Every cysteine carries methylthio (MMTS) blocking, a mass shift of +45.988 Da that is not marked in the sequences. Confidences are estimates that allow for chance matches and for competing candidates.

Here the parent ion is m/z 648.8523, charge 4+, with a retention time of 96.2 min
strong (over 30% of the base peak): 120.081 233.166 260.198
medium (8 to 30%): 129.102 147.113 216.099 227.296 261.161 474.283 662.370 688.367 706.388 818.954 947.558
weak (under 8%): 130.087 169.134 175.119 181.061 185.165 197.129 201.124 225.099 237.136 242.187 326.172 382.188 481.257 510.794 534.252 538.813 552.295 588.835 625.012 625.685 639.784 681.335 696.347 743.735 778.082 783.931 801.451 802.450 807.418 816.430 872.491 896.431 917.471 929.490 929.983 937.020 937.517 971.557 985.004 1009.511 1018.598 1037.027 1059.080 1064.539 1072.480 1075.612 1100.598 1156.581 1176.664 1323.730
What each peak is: y1 +K at 147.11 | y2 +L at 260.20 | y8 at 947.56 | y9 +A at 1018.60 | y10 +G at 1075.61 | y11 +T at 1176.66 | y11^2+ at 588.84 | y12 +F at 1323.73 | y12^2+ at 662.37 | y15^2+ +AEI at 818.95 | y17^2+ +HV at 937.02 | y17^3+ at 625.01 | y19^2+ +PF at 1059.08 | y19^3+ at 706.39 | y21^3+ +SQ at 778.08 | b2 +FL at 261.16 | b10 at 1156.58 | y1-H2O at 129.10 | y1-NH3 at 130.09 | y2-H2O at 242.19 | a2 at 233.17 | internal LS at 201.12 | internal SQ at 216.10 | internal HV at 237.14 | internal PFH at 382.19 | internal PFHV at 481.26 | internal PFHVA at 552.30 | internal PFHVAE at 681.34 | internal PGK(me2)YVD at 688.37 | imm(F) at 120.08 | y17^2+ 13C at 937.52
Candidate peptides:
1. FLSQPFHVAEIFTGAPGK(me2)YVDLK - more likely than not, 80%
2. none of these - less likely, 20%
Precursor neutral mass: 2591.380 Da

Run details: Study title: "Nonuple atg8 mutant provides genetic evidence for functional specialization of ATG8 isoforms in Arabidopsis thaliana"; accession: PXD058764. In terms of species, the sample is from Arabidopsis thaliana. Cleaved with trypsin. Peptides were fragmented with HCD and the spectra were recorded on Orbitrap Exploris 480.